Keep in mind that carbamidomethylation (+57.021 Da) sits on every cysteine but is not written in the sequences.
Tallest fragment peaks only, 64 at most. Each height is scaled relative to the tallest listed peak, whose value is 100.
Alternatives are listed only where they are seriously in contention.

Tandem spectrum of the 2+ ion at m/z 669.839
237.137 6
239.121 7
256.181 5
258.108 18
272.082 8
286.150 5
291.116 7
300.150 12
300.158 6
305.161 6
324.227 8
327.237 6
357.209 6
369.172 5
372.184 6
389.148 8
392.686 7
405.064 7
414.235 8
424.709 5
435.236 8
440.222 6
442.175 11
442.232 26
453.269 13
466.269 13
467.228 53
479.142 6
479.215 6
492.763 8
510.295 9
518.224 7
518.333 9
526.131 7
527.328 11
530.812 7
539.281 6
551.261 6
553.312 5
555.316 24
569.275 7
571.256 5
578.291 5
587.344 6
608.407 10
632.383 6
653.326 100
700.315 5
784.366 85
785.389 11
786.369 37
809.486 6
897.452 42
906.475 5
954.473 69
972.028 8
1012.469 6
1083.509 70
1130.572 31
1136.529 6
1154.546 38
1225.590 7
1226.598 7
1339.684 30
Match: LAAEGLMSVYER
Est. probability: 99%
Molecular formula: C58H95N15O19S
Theoretical neutral mass: 1337.6649 Da
Intensity explained: 59%
Bonds covered: 8 of 11
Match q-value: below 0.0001
Peak annotations:
int AEG: 258.108
y2-H2O: 286.150
int EGL: 300.158
y6++: 392.686
a5: 414.235
y7-H2O++: 440.222
b5: 442.232
y3: 467.228
int SVYE: 479.215
b6: 555.316
y10-NH3++: 569.275
y5: 653.326
y6: 784.366
y7: 897.452
y8: 954.473
y9: 1083.509
y10-H2O: 1136.529
y10: 1154.546
y11: 1225.590
y11 isotope: 1226.598

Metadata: Species: Brucella abortus. Cleaved with trypsin. What were the spectra measured on? timsTOF Pro.